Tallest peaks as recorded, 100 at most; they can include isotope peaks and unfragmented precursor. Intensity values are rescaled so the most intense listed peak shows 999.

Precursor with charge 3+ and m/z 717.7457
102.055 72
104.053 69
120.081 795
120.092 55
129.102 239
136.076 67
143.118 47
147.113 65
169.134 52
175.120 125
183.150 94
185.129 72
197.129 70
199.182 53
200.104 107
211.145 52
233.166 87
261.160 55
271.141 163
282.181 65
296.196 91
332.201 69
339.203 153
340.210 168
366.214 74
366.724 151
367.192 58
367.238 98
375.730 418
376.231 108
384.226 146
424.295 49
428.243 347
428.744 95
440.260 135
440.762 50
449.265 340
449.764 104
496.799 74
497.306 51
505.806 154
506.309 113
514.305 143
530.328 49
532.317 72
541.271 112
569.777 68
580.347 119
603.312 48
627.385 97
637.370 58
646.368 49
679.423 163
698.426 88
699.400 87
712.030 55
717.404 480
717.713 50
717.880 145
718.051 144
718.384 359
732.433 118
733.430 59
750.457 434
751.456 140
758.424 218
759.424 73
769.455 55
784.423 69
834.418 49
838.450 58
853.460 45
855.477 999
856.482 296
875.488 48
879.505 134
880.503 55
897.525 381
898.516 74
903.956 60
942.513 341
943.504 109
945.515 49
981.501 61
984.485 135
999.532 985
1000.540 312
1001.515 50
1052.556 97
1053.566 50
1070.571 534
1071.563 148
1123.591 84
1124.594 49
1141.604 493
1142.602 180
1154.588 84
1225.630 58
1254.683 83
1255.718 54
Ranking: {"QAAIPVVAFIAAGSPPMILER": "90%"}
Modified residues: none
Theoretical neutral mass: 2150.1922 Da
Mass error: +10.7 ppm
Protein match: 5,10-methylenetetrahydromethanopterin reductase (mer, Q6M159)
Protein positions: 216-236
Organism: Methanococcus maripaludis
Precursor neutral mass: 2150.215 Da
Explained peaks: 102.055 E immonium, 104.053 M immonium, 120.081 F immonium, 169.134 internal PV-CO, 175.120 y1, 183.150 internal IP-CO, 185.129 internal AI, 197.129 internal PV, 200.104 b2, 211.145 internal IP, 233.166 internal FI-CO, 261.160 internal FI, 271.141 b3, 282.181 internal AIP, 296.196 internal PVV, 332.201 internal AFI, 366.214 b4-H2O, 367.238 internal PVVA, 384.226 b4, 428.243 y7 2+, 428.744 y7 2+ 13C, 514.305 internal PVVAF, 530.328 y4, 580.347 b6, 627.385 internal PVVAFI, 679.423 b7, 750.457 b8, 751.456 b8 13C, 758.424 y6, 759.424 y6 13C, 838.450 y7-NH3, 855.477 y7, 856.482 y7 13C, 875.488 y17-H2O 2+, 879.505 b9-H2O, 880.503 b9-H2O 13C, 897.525 b9, 942.513 y8, 999.532 y9, 1000.540 y9 13C, 1052.556 y10-H2O, 1053.566 y10-H2O 13C, 1070.571 y10, 1123.591 y11-H2O, 1124.594 y11-H2O 13C, 1141.604 y11, 1142.602 y11 13C, 1254.683 y12

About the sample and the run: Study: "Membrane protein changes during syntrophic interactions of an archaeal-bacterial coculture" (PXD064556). Species listed for the study: Nitratidesulfovibrio vulgaris str. Hildenborough and Methanococcus maripaludis S2. Experimental condition: treatment: monoculture; material: whole cells; medium: CCMA medium, anaerobic, 37 °C; time: stationary phase. Digestion of the proteins employed trypsin. The instrument in this experiment was Orbitrap Exploris 480; ions were fragmented by HCD.